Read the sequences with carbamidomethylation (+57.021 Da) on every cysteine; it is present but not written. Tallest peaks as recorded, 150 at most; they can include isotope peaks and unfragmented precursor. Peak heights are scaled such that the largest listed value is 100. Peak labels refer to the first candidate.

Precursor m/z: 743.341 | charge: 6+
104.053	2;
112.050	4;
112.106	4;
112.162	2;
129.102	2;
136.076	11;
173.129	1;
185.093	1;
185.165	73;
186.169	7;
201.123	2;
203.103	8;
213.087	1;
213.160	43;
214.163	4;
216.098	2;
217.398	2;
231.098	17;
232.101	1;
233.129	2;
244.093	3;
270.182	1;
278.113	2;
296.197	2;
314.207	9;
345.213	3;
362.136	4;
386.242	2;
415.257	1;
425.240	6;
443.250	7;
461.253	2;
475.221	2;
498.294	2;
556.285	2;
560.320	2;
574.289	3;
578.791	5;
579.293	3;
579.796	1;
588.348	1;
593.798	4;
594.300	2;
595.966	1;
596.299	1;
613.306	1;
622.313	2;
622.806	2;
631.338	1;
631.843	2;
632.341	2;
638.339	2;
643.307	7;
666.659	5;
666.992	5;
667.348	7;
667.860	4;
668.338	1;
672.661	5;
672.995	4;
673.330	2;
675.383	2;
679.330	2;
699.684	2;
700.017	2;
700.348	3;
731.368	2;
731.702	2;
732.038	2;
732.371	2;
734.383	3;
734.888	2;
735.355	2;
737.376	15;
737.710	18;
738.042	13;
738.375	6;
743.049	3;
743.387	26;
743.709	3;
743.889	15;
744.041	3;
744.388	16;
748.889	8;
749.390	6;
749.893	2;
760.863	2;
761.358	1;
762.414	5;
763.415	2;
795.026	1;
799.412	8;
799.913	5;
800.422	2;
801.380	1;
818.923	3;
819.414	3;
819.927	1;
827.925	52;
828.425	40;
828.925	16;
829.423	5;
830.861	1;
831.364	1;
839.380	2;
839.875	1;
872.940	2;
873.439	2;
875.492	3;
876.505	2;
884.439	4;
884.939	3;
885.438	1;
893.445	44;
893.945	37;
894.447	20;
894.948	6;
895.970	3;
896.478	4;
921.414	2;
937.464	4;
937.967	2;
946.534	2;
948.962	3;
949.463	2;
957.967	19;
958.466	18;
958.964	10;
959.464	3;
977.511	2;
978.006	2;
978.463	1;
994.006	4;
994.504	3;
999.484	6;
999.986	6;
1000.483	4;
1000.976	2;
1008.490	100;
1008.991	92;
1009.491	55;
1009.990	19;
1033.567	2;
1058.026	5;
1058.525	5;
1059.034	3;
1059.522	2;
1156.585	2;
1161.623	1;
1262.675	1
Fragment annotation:
386.242,y4+
896.478,y9+
1156.585,y11+
578.791,y11++
622.313,y12++
679.330,y13++
760.863,y14++
839.380,b14++
129.102,y1-H2O+
201.123,y2-NH3+
613.306,y12-H2O++
830.861,b14-NH3++
104.053,Imm-M
136.076,Imm-Y
579.293,y11++ iso1
579.796,y11++ iso2
761.358,y14++ iso1
831.364,b14-NH3++ iso1
839.875,b14++ iso1
Suggested sequence: QIHMVHKPDEDTDMYNTPYTYNAGLYNSPYSAQSHPAAK, about even, 60% / something unlisted, about even, 40%
Likely also present: LVTEMGTYATQSALSSSRPTK/3 at m/z 743.38, with b2+ 213.160, b3+ 314.207, y3+ 345.213, b4+ 443.250, b5+ 574.289, y5+ 588.348, y6+ 675.383, y7+ 762.414, y8+ 875.492, y9+ 946.534, y10+ 1033.567, y11+ 1161.623, y12+ 1262.675

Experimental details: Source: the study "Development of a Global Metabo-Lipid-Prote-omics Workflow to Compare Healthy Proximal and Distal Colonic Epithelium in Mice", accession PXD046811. Taxonomy: Mus musculus. The sample: genotype: wild type; health: healthy. Proteolysis: trypsin. Setup: Q Exactive HF-X, HCD.